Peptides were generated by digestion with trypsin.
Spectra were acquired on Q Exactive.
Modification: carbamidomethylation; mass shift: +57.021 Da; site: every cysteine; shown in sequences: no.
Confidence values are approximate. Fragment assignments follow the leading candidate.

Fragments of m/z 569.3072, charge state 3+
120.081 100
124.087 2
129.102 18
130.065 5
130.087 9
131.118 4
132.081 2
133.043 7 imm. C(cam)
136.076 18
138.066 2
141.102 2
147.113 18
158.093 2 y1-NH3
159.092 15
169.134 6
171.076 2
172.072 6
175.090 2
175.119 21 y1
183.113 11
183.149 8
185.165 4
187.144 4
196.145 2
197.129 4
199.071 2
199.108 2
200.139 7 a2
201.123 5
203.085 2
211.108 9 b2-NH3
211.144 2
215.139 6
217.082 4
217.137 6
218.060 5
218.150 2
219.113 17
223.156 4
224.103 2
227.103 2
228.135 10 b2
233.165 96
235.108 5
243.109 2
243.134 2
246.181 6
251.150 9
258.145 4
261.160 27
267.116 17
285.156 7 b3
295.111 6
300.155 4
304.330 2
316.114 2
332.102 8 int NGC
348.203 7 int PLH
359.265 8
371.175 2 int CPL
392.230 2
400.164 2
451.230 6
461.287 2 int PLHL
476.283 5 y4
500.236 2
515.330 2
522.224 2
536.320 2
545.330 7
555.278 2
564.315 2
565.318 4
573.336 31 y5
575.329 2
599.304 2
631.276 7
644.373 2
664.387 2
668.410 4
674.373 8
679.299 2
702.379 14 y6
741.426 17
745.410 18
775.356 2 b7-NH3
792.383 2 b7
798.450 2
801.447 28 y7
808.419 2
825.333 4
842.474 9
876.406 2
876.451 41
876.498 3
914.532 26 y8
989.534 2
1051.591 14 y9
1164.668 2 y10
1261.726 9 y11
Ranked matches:
- INGCPLHLVEPSTLR (99%)
Mods: only the fixed ones
Formula: C74H124N22O22S
Calculated mass: 1704.8981 Da
Precursor error: +1.0 ppm
Explained intensity: 25%
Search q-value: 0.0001
Precursor neutral mass: 1704.900 Da
Residues whose order the peaks leave open: I1-N2, S12-L14